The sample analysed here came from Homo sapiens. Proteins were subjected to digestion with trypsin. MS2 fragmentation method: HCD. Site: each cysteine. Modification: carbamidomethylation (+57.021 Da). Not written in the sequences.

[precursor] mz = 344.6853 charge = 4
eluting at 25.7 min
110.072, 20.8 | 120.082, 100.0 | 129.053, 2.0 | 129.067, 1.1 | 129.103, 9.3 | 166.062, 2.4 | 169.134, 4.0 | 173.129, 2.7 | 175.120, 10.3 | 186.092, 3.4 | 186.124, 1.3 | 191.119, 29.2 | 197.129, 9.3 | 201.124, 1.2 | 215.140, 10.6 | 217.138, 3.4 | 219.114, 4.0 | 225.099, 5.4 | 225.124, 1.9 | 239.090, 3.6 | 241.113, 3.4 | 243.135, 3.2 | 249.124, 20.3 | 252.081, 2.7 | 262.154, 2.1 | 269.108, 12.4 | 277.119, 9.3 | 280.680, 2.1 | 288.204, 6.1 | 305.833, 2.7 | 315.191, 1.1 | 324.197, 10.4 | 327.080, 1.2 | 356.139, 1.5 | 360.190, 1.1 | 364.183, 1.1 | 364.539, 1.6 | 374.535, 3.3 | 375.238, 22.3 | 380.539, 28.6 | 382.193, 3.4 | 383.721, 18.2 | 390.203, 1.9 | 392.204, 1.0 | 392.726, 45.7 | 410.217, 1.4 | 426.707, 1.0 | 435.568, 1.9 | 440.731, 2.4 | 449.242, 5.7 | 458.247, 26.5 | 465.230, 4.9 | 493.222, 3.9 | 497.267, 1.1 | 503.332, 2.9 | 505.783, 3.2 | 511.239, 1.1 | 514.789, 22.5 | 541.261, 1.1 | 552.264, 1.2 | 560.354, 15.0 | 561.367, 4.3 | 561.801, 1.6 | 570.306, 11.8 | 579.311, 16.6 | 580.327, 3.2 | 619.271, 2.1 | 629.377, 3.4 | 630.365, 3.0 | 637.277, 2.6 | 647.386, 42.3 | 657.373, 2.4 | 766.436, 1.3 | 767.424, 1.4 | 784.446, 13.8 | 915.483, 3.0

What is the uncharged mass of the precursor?
1374.712 Da, the result of (m/z minus 1.00728) times 4.

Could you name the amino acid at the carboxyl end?
Arginine, R.

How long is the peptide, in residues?
Length: 12 residues.

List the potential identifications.
AFELMHSGKSIR (prob. 99%)

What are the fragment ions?
imm(H) 110.07, imm(F) 120.08, internal-SI-CO 173.13, y1+ 175.12, internal-GK 186.12, a2+ 191.12, internal-SI 201.12, internal-EL-CO 215.14, b2+ 219.11, internal-HS 225.10, internal-EL-H2O 225.12, internal-MH-CO 241.11, internal-EL 243.14, internal-FE-CO 249.12, y7+++ 262.15, internal-MH 269.11, internal-FE 277.12, y5++ 280.68, y2+ 288.20, y8+++ 305.83, y6-H2O++ 315.19, y6++ 324.20, internal-MHS 356.14, internal-SGKS 360.19, y3+ 375.24, internal-LMH 382.19, y7-H2O++ 383.72, internal-FEL 390.20, y7++ 392.73, internal-HSGK 410.22, y11+++ 435.57, y8-H2O++ 449.24, y8++ 458.25, y4+ 503.33, y9-H2O++ 505.78, internal-ELMH 511.24, y9++ 514.79, y5+ 560.35, y10-H2O++ 570.31, y10++ 579.31, y6-H2O+ 629.38, y6-NH3+ 630.37, y6+ 647.39, y7-H2O+ 766.44, y7-NH3+ 767.42, y7+ 784.45, y8+ 915.48